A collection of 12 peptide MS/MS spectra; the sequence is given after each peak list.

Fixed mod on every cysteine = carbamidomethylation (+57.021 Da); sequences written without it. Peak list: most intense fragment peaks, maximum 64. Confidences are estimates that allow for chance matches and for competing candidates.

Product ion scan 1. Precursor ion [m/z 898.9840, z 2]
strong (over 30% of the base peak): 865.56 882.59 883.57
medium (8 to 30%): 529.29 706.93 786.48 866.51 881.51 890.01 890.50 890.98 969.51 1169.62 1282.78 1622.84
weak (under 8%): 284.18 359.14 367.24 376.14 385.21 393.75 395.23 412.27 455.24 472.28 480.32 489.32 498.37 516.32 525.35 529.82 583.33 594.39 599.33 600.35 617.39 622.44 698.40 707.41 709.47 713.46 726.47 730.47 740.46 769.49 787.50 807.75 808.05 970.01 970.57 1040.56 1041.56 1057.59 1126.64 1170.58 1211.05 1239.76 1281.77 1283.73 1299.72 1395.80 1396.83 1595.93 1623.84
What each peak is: 882.59 (b9) | 786.48 (y7) | 706.93 (y13^2+) | 969.51 (y9-17) | 1169.62 (y11-17) | 529.29 (y10^2+) | 890.01 (prec-18^2+) | 1282.78 (y12-17) | 1622.84 (b16) | 1040.56 (y10-17) | 1623.84 (b16 M+1) | 480.32 (b5-18) | 367.24 (b4-18) | 769.49 (y7-17) | 1041.56 (y10-17 M+1) | 516.32 (y5) | 1057.59 (y10) | 385.21 (b4) | 1283.73 (y12-17 M+1) | 1170.58 (y11-17 M+1) | 740.46 (b7) | 787.50 (y7 M+1) | 1395.80 (y13-17) | 583.33 (a6) | 1299.72 (y12) | 1595.93 (y15-17) | 1396.83 (y13-17 M+1)
Possible identities:
* LAAEILEAAENRGNAVR 99%

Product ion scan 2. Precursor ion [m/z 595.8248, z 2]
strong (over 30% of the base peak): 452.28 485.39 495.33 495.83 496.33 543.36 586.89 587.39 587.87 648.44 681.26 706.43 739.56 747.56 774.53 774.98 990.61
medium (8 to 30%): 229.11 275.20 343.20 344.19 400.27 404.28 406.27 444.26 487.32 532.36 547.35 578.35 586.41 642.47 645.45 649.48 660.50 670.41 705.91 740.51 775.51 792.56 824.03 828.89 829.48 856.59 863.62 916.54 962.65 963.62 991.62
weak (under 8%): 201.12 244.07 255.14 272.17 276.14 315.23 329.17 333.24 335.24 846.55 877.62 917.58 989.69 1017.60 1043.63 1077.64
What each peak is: 648.44 (y6) | 586.89 (prec-18^2+) | 495.83 (y9^2+) | 543.36 (b5) | 485.39 (y5) | 706.43 (b6) | 747.56 (y7) | 990.61 (y9) | 649.48 (y6 M+1) | 991.62 (y9 M+1) | 444.26 (b4) | 916.54 (b8) | 275.20 (y3) | 917.58 (b8 M+1) | 315.23 (b3)
Possible identities:
* SLNEVYPIGAK 99%

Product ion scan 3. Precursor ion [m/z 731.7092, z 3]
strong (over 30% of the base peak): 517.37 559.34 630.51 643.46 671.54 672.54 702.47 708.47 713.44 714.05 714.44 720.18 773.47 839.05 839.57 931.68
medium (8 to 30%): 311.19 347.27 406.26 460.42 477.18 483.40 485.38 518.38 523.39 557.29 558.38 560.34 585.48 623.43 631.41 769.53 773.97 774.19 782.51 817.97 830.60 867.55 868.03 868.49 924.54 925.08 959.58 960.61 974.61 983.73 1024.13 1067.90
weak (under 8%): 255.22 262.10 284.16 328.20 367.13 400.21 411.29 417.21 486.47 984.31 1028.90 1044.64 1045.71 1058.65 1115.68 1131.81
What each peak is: 517.37 (y5) | 839.05 (b15^2+) | 773.47 (b14-18^2+) | 630.51 (y6) | 559.34 (b5) | 931.68 (y9) | 830.60 (y8) | 959.58 (b18^2+) | 817.97 (y15^2+) | 769.53 (b7 or y14^2+) | 867.55 (b16^2+) | 518.38 (y5 M+1) | 347.27 (y3) | 782.51 (b14^2+) | 460.42 (y4) | 1024.13 (b19^2+) | 560.34 (b5 M+1) | 1045.71 (y10-17) | 1044.64 (b9) | 417.21 (a4)
Possible identities:
* VETDNPLFQSMTSLLGLAEK 99%

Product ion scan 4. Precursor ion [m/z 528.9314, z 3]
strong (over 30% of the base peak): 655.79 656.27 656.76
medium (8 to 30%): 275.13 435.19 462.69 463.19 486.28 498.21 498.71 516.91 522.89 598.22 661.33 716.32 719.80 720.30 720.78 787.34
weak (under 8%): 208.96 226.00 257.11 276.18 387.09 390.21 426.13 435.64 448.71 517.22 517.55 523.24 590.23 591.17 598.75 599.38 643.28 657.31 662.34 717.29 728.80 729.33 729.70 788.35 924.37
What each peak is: 655.79 (b12^2+) | 719.80 (b13^2+) | 275.13 (y2) | 462.69 (b8^2+) | 522.89 (prec-18^3+) | 716.32 (b6) | 661.33 (y6) | 435.19 (y8^2+) | 787.34 (b7) | 498.71 (b9^2+) | 598.22 (b11^2+) | 590.23 (y5) | 257.11 (y2-18) | 662.34 (y6 M+1) | 717.29 (b6 M+1) | 788.35 (b7 M+1) | 387.09 (b3) | 591.17 (y5 M+1) | 924.37 (b8) | 390.21 (y3)
Possible identities:
* MVREAEAHAAEDKK 99%

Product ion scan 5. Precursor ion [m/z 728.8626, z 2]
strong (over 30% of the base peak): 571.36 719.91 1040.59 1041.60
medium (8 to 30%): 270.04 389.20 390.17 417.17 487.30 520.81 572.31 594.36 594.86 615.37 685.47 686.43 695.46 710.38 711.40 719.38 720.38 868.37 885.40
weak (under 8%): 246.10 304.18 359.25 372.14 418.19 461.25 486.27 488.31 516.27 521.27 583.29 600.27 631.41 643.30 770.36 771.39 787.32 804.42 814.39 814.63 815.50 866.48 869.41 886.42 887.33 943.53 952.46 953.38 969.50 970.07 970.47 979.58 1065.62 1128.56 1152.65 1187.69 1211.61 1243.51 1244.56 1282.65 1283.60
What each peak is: 1040.59 (y9) | 1041.60 (y9 M+1) | 719.91 (prec-18^2+) | 389.20 (a4) | 594.36 (y10^2+) | 686.43 (y6) | 417.17 (b4) | 520.81 (y9^2+) | 615.37 (y5) | 270.04 (b3) | 487.30 (y4) | 943.53 (y8) | 1187.69 (y10) | 1282.65 (b12) | 970.47 (b9) | 771.39 (b7) | 643.30 (b6) | 1283.60 (b12 M+1) | 418.19 (b4 M+1) | 246.10 (y2) | 359.25 (y3) | 1211.61 (b11) | 488.31 (y4 M+1) | 486.27 (a5) | 952.46 (b9-18)
Possible identities:
* GPDFPEQAQQLAR 99%

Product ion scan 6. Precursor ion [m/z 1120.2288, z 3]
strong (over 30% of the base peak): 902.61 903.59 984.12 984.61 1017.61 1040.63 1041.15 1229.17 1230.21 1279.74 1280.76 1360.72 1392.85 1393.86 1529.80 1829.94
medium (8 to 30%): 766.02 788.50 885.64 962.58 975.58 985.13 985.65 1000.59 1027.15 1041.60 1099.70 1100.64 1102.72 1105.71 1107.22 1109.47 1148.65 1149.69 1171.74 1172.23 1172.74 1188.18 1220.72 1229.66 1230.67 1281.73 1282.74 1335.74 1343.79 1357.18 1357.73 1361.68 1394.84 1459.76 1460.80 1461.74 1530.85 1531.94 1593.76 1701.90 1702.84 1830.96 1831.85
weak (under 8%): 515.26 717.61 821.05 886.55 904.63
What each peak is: 1279.74 (y11) | 1040.63 (b18^2+) | 1280.76 (y11 M+1) | 902.61 (y8) | 1392.85 (y12) | 1393.86 (y12 M+1) | 1829.94 (b16) | 903.59 (y8 M+1) | 1229.17 (b21^2+) | 1017.61 (y9) | 984.12 (b17^2+) | 1360.72 (b12) | 1529.80 (y13) | 1830.96 (b16 M+1) | 1148.65 (b10) | 1361.68 (b12 M+1) | 1149.69 (b10 M+1) | 1530.85 (y13 M+1) | 1171.74 (b20^2+) | 1701.90 (b15) | 1099.70 (y10-17) | 1357.18 (b24^2+) | 1702.84 (b15 M+1) | 788.50 (y7) | 1459.76 (b13) | 1460.80 (b13 M+1) | 717.61 (y6) | 515.26 (y4)
Possible identities:
* EVVTEVGRDYPDVELQHLYVDNAAMQLVR 99%

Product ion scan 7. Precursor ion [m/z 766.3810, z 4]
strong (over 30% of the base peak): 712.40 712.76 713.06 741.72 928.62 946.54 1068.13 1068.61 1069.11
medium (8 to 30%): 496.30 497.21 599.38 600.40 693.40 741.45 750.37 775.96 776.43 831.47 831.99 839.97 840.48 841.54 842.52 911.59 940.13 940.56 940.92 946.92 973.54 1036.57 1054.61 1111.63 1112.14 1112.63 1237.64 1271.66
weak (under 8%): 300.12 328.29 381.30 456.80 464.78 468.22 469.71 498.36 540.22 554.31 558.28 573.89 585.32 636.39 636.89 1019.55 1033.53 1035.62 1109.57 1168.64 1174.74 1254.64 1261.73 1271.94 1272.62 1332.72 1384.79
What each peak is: 712.76 (y18^3+) | 1068.13 (y18^2+) | 741.72 (y19^3+) | 946.54 (y25^3+) | 928.62 (b9) | 839.97 (y14^2+) | 842.52 (y7) | 775.96 (y13^2+) | 1271.66 (b12) | 1054.61 (y9) | 911.59 (b9-17) | 600.40 (b6) | 1036.57 (y9-18) | 599.38 (y5) | 1384.79 (b13) | 1019.55 (y17^2+) | 468.22 (b5-18) | 1254.64 (b12-17) | 328.29 (b3)
Possible identities:
* LITTGNQLSPDMIQPDHFPDWGPNIQK 90%

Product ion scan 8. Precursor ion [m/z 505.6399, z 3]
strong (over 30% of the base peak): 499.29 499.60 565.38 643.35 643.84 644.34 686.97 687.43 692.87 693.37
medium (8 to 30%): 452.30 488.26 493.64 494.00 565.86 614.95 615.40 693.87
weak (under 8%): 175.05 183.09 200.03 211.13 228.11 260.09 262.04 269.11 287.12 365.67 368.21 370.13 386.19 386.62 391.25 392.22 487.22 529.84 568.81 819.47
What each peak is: 686.97 (y14^2+) | 565.38 (y5) | 499.60 (prec-18^3+) | 614.95 (y12^2+) | 565.86 (y11^2+) | 529.84 (y10^2+) | 386.19 (b5) | 287.12 (b4)
Possible identities:
* AAGSVAPLLGLPIAHK 90%

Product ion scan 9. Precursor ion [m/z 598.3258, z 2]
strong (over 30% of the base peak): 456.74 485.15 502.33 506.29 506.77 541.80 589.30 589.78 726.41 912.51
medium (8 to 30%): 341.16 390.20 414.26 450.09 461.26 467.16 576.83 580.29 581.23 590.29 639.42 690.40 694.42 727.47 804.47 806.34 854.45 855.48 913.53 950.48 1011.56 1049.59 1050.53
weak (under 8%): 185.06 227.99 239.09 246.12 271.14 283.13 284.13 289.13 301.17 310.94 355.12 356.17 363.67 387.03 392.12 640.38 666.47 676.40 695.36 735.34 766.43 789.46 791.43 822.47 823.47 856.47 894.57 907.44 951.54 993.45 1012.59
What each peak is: 506.29 (y10^2+) | 589.30 (prec-18^2+) | 912.51 (y9) | 541.80 (y11^2+) | 502.33 (y5) | 456.74 (y9^2+) | 726.41 (y7) | 913.53 (y9 M+1) | 1049.59 (b11) | 804.47 (b9-18) | 639.42 (y6) | 341.16 (b4) | 950.48 (b10) | 855.48 (y8) | 1011.56 (y10) | 694.42 (b7) | 727.47 (y7 M+1) | 1050.53 (b11 M+1) | 822.47 (b9) | 185.06 (b2) | 951.54 (b10 M+1) | 856.47 (y8 M+1) | 894.57 (y9-18) | 695.36 (b7 M+1) | 284.13 (b3) | 676.40 (b7-18) | 356.17 (y3-18) | 993.45 (y10-18) | 1012.59 (y10 M+1) | 246.12 (y2) | 640.38 (y6 M+1) | 666.47 (a7)
Possible identities:
* LAVGESHGAQVK 99%

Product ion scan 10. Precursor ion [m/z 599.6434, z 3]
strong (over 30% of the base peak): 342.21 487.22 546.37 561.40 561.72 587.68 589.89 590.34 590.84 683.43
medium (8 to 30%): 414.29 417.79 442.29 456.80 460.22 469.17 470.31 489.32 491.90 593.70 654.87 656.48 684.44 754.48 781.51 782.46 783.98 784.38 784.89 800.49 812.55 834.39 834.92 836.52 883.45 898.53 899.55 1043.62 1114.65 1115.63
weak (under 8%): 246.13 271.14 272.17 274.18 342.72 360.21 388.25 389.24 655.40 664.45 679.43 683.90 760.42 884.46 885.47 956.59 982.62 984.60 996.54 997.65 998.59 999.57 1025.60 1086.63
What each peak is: 546.37 (y6) | 561.40 (y17^3+) | 683.43 (y7) | 342.21 (y7^2+) | 593.70 (prec-18^3+) | 1114.65 (b11) | 489.32 (y5) | 800.49 (b7) | 754.48 (y8) | 899.55 (b8) | 414.29 (y4-18) | 1115.63 (b11 M+1) | 656.48 (b5) | 898.53 (y10) | 654.87 (b13^2+) | 1043.62 (b10) | 664.45 (y14^2+) | 1025.60 (b10-18) | 956.59 (b9)
Possible identities:
* DRVVWSGVGSAHGGSLGR 99%

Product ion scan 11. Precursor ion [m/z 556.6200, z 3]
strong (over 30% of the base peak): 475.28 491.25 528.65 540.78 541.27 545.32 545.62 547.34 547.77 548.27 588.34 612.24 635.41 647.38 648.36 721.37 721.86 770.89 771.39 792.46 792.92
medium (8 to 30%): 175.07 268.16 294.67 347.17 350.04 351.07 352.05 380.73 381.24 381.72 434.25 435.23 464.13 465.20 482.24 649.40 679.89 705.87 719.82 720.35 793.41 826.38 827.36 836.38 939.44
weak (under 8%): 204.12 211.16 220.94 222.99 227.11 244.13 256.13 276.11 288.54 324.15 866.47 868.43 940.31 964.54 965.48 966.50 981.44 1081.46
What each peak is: 540.78 (b10^2+) | 491.25 (b9^2+) | 475.28 (y4) | 588.34 (y5) | 679.89 (y12^2+) | 482.24 (b9-18^2+) | 347.17 (y3) | 175.07 (y1) | 294.67 (y5^2+) | 866.47 (b8) | 276.11 (y2) | 981.44 (b9)
Possible identities:
* GDHSRLAEDVLQATR 99%

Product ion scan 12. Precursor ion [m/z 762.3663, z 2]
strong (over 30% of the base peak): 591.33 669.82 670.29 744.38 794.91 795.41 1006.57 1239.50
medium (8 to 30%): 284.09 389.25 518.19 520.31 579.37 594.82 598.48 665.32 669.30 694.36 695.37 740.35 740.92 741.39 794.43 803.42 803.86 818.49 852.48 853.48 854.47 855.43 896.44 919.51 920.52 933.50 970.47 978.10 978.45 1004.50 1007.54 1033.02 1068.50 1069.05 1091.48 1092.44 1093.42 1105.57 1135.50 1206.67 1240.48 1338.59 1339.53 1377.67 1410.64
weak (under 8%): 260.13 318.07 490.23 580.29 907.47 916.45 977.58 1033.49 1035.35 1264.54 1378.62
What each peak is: 591.33 (b6) | 818.49 (y7) | 389.25 (y3) | 1377.67 (b13) | 1004.50 (b10-18) | 1135.50 (b11) | 933.50 (y8) | 490.23 (b5) | 907.47 (a9) | 1378.62 (b13 M+1) | 916.45 (y8-17)
Possible identities:
* TGPM(+15.99)STDTQSLLEK 90%

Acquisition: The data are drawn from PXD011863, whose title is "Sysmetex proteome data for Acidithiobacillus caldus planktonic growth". Material from Acidithiobacillus caldus was analysed. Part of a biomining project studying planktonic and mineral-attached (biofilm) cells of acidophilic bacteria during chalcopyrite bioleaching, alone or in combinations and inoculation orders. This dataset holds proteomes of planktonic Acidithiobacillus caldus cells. Proteolytic enzyme: trypsin. Which instrument? LTQ Orbitrap Elite. Fragment tolerance: 0.5 m/z.